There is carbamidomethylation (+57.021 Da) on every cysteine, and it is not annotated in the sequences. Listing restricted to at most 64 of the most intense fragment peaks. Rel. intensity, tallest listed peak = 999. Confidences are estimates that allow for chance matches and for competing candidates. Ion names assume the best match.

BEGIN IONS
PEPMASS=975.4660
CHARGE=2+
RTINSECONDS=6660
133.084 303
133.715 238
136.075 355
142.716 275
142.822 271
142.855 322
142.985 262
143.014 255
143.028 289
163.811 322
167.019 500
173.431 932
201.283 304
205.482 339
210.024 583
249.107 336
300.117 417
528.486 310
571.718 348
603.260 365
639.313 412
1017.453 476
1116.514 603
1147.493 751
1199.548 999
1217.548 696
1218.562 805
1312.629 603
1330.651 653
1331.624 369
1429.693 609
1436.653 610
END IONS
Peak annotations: 249.107 -> y2+ | 1017.453 -> b8+ | 1116.514 -> b9+ | 1217.548 -> b10+ | 1330.651 -> b11+ | 1429.693 -> b12+ | 603.260 -> y6-NH3+ | 1199.548 -> b10-H2O+ | 1312.629 -> b11-H2O+ | 136.075 -> immonium Y | 1218.562 -> b10+ isotope
Rank 1: YTQVWSHDVTIVANSTE
Est. probability: 0.90
Alternative assignments: none close
Modified residues: none | Calculated mass: 1948.9167 Da | Error: +0.4 ppm | Matched intensity: 44% | Backbone bonds with an ion: 6 of 16 | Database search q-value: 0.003 | Residues the ladder does not order: Y1-D8, A13-S15, T16-E17

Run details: Proteins were digested with trypsin. Fragmentation: HCD; instrument: Orbitrap Fusion.